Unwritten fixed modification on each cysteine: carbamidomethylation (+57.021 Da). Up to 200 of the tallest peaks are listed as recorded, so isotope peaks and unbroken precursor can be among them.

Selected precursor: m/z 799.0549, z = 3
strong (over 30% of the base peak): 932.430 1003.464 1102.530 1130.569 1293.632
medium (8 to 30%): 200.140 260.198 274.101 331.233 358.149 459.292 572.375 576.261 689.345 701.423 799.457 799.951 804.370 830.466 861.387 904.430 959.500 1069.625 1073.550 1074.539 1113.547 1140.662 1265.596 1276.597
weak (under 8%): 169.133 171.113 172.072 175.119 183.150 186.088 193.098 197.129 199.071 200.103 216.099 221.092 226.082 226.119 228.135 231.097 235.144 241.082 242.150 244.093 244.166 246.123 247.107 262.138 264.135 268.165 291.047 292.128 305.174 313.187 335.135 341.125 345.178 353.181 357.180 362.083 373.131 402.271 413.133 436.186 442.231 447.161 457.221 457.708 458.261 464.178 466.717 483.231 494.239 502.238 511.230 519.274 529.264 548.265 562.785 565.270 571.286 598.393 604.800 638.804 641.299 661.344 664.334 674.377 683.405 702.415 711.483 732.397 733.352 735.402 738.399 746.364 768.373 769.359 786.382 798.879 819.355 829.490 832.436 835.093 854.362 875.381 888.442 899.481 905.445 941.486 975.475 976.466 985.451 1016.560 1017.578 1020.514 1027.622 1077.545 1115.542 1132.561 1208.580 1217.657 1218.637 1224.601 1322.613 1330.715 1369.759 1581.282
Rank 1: AGYFHLDGAAVYGNEEELGAAIK (99%)
Modified residues: none
Elemental formula: C108H159N27O35
Error: -2.6 ppm
Share of listed intensity explained: 68%
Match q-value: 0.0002
Protein: NADP-dependent oxidoreductase domain-containing protein (BJF96_g247, A0A2J8CH01)
Observed mass: 2394.143 Da
Order taken from the database: A1-Y3, F4-H5, I22-K23
Peak annotations:
mz,ion
171.113,internal-AV
172.072,internal-GN
193.098,internal-GY-28
200.103,internal-GAA
216.099,internal-NE-28
221.092,internal-GY
226.082,internal-NE-18
242.150,internal-AAV
244.093,internal-NE
260.198,y2
264.135,a3
292.128,b3
313.187,internal-LGAA
331.233,y3
335.135,internal-YGN
345.178,b6(2+)
357.180,internal-LDGA
402.271,y4
457.708,b9-18(2+)
459.292,y5
464.178,internal-YGNE
466.717,b9(2+)
502.238,b10(2+)
548.265,a5
572.375,y6
576.261,b5
638.804,y12-17(2+)
661.344,a6
683.405,y7-18
689.345,b6
701.423,y7
804.370,b7
830.466,y8
861.387,b8
904.430,a9
932.430,b9
941.486,y9-18
959.500,y9
975.475,a10
985.451,b10-18
1003.464,b10
1073.550,y10
1074.539,a11
1102.530,b11
1113.547,y11-17
1130.569,y11
1265.596,b12
1276.597,y12-17
1293.632,y12
1322.613,b13

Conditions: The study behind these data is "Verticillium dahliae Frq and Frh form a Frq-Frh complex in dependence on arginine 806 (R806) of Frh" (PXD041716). The sample under study is from Verticillium dahliae JR2. Recorded for this sample: strain: JR2; material: mycelium; medium: simulated xylem medium; time: 2 days; extract: GFP pull-down eluate. Proteins were digested with trypsin. MS instrument: Q Exactive HF. Charge deconvolution was applied to those fragments whose charge was readable.